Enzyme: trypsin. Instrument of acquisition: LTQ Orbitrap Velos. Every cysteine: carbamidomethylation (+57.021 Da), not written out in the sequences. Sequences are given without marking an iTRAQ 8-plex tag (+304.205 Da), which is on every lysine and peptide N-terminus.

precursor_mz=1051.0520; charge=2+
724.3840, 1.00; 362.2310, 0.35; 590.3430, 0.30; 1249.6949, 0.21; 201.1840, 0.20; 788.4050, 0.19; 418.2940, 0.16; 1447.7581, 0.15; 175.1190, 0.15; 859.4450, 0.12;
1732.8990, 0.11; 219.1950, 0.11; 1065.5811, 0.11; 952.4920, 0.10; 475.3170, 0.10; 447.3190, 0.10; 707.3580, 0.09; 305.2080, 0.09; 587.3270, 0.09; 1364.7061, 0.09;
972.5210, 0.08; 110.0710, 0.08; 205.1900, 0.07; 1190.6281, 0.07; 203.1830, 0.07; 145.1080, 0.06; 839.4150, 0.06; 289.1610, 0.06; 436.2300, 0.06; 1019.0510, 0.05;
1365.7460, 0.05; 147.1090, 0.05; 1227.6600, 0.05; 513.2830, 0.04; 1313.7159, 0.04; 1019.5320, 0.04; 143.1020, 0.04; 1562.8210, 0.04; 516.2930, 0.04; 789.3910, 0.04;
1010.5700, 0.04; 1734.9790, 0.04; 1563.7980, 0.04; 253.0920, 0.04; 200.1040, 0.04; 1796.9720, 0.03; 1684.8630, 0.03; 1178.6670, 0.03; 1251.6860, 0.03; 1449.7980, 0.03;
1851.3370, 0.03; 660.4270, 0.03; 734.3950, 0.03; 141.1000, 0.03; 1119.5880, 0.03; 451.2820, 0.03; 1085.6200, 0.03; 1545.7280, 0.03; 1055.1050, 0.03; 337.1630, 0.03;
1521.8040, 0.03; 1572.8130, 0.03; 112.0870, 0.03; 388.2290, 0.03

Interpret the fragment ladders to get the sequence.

The neutral mass is 2100.089 Da for the 2+ precursor at m/z 1051.0520.

y ladder as read from the C-terminus, with water plus a proton (19.018) as the base:
y1 175.1190: +156.1012 = R
y2 289.1610: +114.0420 = N
y3 388.2290: +99.0680 = V
y4 516.2930: +128.0640 = Q
y5 587.3270: +71.0340 = A
y6 724.3840: +137.0570 = H
y7 839.4150: +115.0310 = D
y8 952.4920: +113.0770 = L/I
y9 1065.5811: +113.0891 = L/I
y10 1178.6670: +113.0859 = L/I
y11 1249.6949: +71.0279 = A
y12 1364.7061: +115.0112 = D
MH+ exceeds the last y ion by 736.39, corresponding to an open gap

b ladder from the N-terminus, baseline proton = 1.007:
b1 362.2310: +361.2237 = G with the terminal +304.21
b2 475.3170: +113.0860 = L/I
b3 590.3430: +115.0260 = D

Joining the ladders at b 590.3430 and y 1364.7061: 147.05 = M(+15.99)

Match: GLDM[Oxidation]DALIIDHAQVNR, calculated mass 2100.094 Da. Caveat: nothing in these steps tells L from I.

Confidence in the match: confident
Interpreted peaks: 110.0710 is imm. H; 112.0870 is imm. R-NH3; 175.1190 is y1; 200.1040 is internal AQ; 253.0920 is internal DH; 289.1610 is y2; 337.1630 is internal HAQ; 362.2310 is b1; 388.2290 is y3; 436.2300 is internal HAQV; 447.3190 is a2; 475.3170 is b2; 516.2930 is y4; 587.3270 is y5; 590.3430 is b3; 707.3580 is y6-NH3; 724.3840 is y6; 788.4050 is b5-CH4SO; 839.4150 is y7; 859.4450 is b6-CH4SO; 952.4920 is y8; 1019.0510 is precursor-CH4SO^2; 1065.5811 is y9; 1178.6670 is y10; 1249.6949 is y11; 1313.7159 is b10-CH4SO; 1364.7061 is y12; 1447.7581 is y13-CH4SO